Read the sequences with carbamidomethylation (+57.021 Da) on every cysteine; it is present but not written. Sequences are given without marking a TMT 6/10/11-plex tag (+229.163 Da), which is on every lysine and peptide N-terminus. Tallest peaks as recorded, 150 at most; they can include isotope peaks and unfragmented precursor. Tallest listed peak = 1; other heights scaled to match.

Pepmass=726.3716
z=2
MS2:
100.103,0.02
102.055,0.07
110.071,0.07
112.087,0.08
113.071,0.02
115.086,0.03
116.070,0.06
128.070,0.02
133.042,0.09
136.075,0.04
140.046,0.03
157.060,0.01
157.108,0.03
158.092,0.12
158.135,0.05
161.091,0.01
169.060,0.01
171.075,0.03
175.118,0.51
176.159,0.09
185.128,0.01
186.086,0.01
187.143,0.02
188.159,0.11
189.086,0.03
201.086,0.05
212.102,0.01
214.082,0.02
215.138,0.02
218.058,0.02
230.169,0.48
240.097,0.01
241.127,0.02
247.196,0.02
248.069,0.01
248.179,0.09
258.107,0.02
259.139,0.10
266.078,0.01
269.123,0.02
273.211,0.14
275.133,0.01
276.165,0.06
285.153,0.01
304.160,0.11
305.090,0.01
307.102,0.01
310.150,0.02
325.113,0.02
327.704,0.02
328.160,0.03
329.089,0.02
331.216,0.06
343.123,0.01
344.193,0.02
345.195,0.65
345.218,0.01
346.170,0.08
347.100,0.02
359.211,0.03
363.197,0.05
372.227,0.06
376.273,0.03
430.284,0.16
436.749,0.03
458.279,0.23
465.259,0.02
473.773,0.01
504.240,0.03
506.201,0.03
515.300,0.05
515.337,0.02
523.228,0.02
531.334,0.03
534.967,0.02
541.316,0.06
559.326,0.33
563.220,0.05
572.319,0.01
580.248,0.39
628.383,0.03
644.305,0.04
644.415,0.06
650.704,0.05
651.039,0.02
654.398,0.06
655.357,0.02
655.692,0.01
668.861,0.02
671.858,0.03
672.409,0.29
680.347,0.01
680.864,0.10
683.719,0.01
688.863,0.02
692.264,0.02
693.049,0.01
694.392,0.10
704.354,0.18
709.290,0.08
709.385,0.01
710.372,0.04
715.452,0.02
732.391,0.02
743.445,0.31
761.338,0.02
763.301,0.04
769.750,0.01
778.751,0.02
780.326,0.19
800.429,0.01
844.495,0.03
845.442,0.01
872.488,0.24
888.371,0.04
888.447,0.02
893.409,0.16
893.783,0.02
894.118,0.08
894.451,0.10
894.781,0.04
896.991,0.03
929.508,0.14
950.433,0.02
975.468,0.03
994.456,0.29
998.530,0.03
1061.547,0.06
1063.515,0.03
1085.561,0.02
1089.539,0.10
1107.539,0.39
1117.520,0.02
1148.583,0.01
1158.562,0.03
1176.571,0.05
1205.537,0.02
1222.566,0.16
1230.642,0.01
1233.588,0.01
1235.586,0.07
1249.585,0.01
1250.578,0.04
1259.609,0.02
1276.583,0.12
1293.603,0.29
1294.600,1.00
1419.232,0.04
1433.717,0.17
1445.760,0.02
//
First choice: DITIAEGCSTR (confident)
Molecular formula: C56[13C]4H103N16[15N]O22S
Theoretical neutral mass: 1450.7289 Da
Precursor mass error: -0.2 ppm
Bonds covered: 10 of 10
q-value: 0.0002
Identified fragments: 102.055 imm(E), 112.087 imm(R-NH3), 133.042 imm(C(cam)), 157.108 y1-H2O, 158.092 y1-NH3, 161.091 ST-CO internal, 171.075 ST-H2O internal, 175.118 y1, 185.128 IA internal, 187.143 IT-CO internal, 189.086 ST internal, 201.086 AE internal, 215.138 IT internal, 218.058 GC internal, 230.169 whole tag, 240.097 AEG-H2O internal, 248.069 CS internal, 258.107 AEG internal, 259.139 y2-NH3, 276.165 y2, 305.090 GCS internal, 329.089 EGC-H2O internal, 345.195 b1, 346.170 y3-NH3, 347.100 EGC internal, 363.197 y3, 430.284 a2, 458.279 b2, 506.201 y4-NH3, 523.228 y4, 531.334 a3, 541.316 b3-H2O, 559.326 b3, 563.220 y5-NH3, 580.248 y5, 644.415 a4, 654.398 b4-H2O, 672.409 b4, 692.264 y6-NH3, 709.290 y6, 715.452 a5, 743.445 b5, 763.301 y7-NH3, 780.326 y7, 844.495 a6, 872.488 b6, 893.409 y8, 929.508 b7, 994.456 y9, 1061.547 a8, 1089.539 b8, 1107.539 y10, 1158.562 b9-H2O, 1176.571 b9, 1259.609 b10-H2O

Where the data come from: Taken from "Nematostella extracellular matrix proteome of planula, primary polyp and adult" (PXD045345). Sample from Nematostella vectensis. Sample conditions: material: decellularized mesoglea (extracellular matrix). The digesting enzyme was trypsin. For these measurements the instrument was Q Exactive.